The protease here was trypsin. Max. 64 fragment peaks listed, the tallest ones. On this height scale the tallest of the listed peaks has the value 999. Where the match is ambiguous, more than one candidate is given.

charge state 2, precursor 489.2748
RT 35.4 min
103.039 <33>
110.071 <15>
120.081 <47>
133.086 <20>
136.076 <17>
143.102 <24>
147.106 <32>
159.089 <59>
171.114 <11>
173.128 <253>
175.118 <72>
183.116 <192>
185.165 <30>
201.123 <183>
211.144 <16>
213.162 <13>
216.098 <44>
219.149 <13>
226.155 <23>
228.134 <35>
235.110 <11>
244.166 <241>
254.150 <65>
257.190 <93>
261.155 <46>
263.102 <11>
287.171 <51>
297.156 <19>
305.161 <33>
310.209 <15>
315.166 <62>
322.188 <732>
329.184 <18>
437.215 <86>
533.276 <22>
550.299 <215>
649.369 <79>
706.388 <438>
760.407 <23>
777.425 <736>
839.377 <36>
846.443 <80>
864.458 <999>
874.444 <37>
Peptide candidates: {"ISAGVIDFR": "99%"}
Mods: none | Calculated monoisotopic mass: 976.5342 Da | Precursor error: +0.9 ppm | Cleavages seen: 8 of 8 | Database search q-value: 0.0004 | Observed mass: 976.535 Da | Residues the ladder does not order: none
Fragment assignments:
864.458 → y8
777.425 → y7
322.188 → y2
706.388 → y6
173.128 → a2
244.166 → a3
550.299 → y4
201.123 → b2
437.215 → y3
846.443 → y8-H2O
649.369 → y5
175.118 → y1
254.150 → b3-H2O
315.166 → int SAGV
120.081 → F immonium
216.098 → int SAG
228.134 → int AGV
305.161 → y2-NH3
185.165 → int VI-CO
533.276 → y4-NH3
329.184 → b4
213.162 → int VI
263.102 → int DF